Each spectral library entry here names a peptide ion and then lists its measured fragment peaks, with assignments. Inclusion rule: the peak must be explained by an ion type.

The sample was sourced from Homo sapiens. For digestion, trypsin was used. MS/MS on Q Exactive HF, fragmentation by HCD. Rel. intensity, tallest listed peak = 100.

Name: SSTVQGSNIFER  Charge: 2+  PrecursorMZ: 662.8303
120.081 [4] immonium F
147.076 [6] a2
157.061 [5] b2-H2O
173.129 [23] int(TV-CO)
175.071 [6] b2
175.119 [18] y1
183.113 [8] int(TV-H2O)
186.088 [2] int(QG)
200.139 [3] int(VQ-CO)
201.124 [7] int(TV)
202.081 [2] int(SN)
228.135 [9] int(VQ)
258.109 [76] b3-H2O
276.119 [17] b3
304.162 [9] y2
311.172 [9] int(TVQ-H2O)
329.182 [10] int(TVQ)
347.192 [5] a4
357.177 [21] b4-H2O
375.187 [5] b4
451.230 [17] y3
466.733 [5] y8-H2O^2
564.314 [5] y4
678.356 [10] y5
765.390 [15] y6
804.399 [3] y7-H2O
805.390 [2] y7-NH3
822.410 [99] y7
932.459 [10] y8-H2O
933.444 [32] y8-NH3
950.469 [100] y8
1049.536 [22] y9
1150.583 [5] y10
Match confidence: almost certain, 99%

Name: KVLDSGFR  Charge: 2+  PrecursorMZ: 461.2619
120.081 [14] immonium F
158.093 [9] y1-NH3
175.119 [18] y1
177.103 [2] int(GF-CO)
200.175 [5] a2
205.097 [3] int(GF)
210.160 [8] b2-H2O
211.144 [7] b2-NH3
228.171 [7] b2
260.088 [2] int(DSG)
292.129 [2] int(SGF)
305.161 [8] y2-NH3
313.260 [2] a3
322.188 [2] y2
323.244 [3] b3-H2O
341.255 [2] b3
362.182 [6] y3-NH3
379.209 [4] y3
407.156 [3] int(DSGF)
448.232 [2] y4-H2O
449.215 [6] y4-NH3
452.748 [2] prec-NH3^2
466.241 [93] y4
563.259 [2] y5-H2O
564.243 [4] y5-NH3
581.268 [29] y5
676.343 [3] y6-H2O
677.329 [3] y6-NH3
694.352 [100] y6
793.420 [54] y7
Match confidence: almost certain, 99%